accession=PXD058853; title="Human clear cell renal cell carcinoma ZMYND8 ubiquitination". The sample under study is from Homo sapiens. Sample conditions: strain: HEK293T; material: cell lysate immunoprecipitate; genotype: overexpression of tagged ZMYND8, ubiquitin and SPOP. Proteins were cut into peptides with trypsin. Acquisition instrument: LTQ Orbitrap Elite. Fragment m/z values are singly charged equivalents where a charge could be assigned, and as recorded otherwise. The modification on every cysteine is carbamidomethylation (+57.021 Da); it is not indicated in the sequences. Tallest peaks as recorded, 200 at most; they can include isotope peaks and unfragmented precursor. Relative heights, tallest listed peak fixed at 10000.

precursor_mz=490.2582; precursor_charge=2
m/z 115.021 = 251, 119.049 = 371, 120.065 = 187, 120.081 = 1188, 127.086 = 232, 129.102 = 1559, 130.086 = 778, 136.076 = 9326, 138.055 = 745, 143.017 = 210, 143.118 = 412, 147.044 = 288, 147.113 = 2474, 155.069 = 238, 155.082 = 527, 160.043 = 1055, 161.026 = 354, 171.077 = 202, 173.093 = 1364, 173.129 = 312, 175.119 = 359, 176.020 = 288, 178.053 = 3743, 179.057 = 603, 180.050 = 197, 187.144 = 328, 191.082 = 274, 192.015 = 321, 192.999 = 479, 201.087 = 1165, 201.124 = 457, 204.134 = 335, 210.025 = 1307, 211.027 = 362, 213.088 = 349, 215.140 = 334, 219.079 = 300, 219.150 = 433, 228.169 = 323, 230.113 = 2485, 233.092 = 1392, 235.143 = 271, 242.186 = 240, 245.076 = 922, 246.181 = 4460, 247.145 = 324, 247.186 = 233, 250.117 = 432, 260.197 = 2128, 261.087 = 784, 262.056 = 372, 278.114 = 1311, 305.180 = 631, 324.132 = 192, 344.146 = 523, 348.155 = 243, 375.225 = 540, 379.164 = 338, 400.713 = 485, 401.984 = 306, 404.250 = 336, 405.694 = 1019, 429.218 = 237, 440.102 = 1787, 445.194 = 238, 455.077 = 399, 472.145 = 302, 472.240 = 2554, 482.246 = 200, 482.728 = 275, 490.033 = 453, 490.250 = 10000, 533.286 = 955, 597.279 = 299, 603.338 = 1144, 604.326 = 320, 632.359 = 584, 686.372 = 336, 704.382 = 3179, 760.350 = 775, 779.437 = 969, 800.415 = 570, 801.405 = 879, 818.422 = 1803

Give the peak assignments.
| m/z | ion |
|---|---|
| 147.113 | y1 +K |
| 246.181 | y2 +V |
| 375.225 | y3 +E |
| 533.286 | y5 +AS |
| 779.437 | y7 +VF |
| 201.087 | b2 +EA |
| 129.102 | y1-H2O |
| 130.086 | y1-NH3 |
| 228.169 | y2-H2O |
| 429.218 | b4-H2O |
| 173.093 | a2 |
| 120.081 | imm(F) |
| 247.186 | y2 isotope |

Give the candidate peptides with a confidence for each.
EAVFASEVK
Probability: 90%
Other contenders: EAFVASEVK (5%)
The peaks leave doubt about the order of one residue pair.

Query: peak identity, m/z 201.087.
The m/z 201.087 peak is b2, meaning the first 2 residues (EA), charge 1+.

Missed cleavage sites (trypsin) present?
Zero missed sites.

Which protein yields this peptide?
rRNA 2'-O-methyltransferase fibrillarin (FBL, P22087), residues 276 to 284.